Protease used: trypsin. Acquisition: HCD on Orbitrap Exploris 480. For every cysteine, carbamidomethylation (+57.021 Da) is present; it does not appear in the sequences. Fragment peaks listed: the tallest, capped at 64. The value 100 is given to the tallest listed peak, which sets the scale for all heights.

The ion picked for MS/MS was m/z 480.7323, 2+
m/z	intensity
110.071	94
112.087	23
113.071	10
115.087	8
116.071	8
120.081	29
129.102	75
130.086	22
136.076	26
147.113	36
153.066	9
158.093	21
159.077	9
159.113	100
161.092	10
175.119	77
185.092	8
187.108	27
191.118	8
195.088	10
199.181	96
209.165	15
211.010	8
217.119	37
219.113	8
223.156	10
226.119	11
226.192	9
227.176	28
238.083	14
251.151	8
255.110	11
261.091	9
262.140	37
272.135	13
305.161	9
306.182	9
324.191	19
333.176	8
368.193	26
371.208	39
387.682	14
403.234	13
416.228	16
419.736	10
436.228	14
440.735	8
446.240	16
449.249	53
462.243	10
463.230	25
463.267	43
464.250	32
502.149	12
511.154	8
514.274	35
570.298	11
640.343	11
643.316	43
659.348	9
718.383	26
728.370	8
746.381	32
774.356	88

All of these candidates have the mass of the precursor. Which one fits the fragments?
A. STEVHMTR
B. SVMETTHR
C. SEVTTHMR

B, that is, SVMETTHR. b and y ion matches: 1 for A, 6 for B and 1 for C.

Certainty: probable
Interpreted peaks:
175.119: y1
514.274: y4
643.316: y5
774.356: y6
387.682: y6++
187.108: b2
158.093: y1-NH3
159.113: a2
110.071: H immonium
112.087: R-NH3 immonium